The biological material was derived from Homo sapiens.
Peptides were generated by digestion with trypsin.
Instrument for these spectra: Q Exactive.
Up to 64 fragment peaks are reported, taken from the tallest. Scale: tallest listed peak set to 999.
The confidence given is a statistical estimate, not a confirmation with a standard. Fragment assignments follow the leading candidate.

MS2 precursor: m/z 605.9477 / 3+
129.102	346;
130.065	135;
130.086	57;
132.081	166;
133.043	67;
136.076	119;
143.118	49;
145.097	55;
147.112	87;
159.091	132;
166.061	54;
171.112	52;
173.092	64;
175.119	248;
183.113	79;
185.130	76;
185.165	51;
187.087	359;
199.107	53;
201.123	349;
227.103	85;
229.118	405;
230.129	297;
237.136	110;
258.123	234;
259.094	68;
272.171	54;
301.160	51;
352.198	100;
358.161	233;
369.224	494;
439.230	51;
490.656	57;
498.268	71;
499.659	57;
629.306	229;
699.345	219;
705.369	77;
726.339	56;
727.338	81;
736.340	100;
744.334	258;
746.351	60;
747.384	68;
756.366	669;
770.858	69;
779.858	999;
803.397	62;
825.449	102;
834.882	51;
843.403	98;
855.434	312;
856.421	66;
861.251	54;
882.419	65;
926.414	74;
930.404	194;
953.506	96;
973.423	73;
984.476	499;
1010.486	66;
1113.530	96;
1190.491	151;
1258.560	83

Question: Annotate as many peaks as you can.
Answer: y1 +R = 175.119, y2 +P = 272.171, y3 +P = 369.224, y4 +E = 498.268, y5 +M = 629.306, y6 +D = 744.334, y7 +V = 843.403, y11 = 1258.560, y13^2 +GR = 736.340, y14^2 +S = 779.858, b2 +AW = 258.123, b9 = 973.423, y3-NH3 = 352.198, y13-H2O^2 = 727.338, y14-H2O^2 = 770.858, a2 = 230.129, internal SGR = 301.160, immonium C(cam) = 133.043, immonium W = 159.091

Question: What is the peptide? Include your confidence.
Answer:
1. AWSGRPASC(+57.02)VDMEPPR	0.99
Likely also present: VEEVGPYTYR (2+, m/z 606.80): b2 = 229.118, b3 = 358.161, y3 = 439.230, y5 = 699.345, y6 = 756.366, y7 = 855.434, y8 = 984.476